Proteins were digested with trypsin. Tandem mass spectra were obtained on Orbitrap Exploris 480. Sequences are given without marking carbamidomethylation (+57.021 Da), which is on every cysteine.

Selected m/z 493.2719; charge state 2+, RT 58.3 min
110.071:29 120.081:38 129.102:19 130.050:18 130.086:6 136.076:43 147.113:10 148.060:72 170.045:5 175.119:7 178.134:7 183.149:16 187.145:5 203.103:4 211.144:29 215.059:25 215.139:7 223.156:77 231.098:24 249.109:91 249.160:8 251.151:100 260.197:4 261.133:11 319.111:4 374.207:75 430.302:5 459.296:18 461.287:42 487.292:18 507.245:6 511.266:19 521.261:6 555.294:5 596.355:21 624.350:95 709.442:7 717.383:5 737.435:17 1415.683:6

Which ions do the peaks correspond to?
  251.15 b2
  624.35 b5
  249.11 y2
  223.16 a2
  374.21 PIY internal
  148.06 y1
  136.08 Imm-Y
  461.29 b4
  211.14 IP internal
  110.07 Imm-H
  231.10 y2-H2O
  596.36 a5
  487.29 IPIY internal
  130.05 y1-H2O
  737.44 b6
  183.15 IP-CO internal
  709.44 a6
  215.14 IT internal
  507.25 y4-H2O
  717.38 y6-H2O
  187.15 IT-CO internal

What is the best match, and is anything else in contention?
#1 HIPIYITE (prob. 99%)

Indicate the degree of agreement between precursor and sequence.
theoretical_mz=493.2713; error=+1.2 ppm.

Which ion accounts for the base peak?
m/z 251.151: b2, the first 2 residues (HI), charge 1+.

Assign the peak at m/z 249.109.
Assignment for m/z 249.109: y2, i.e. the last 2 residues (TE), charge 1+.

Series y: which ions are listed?
y1 and y2.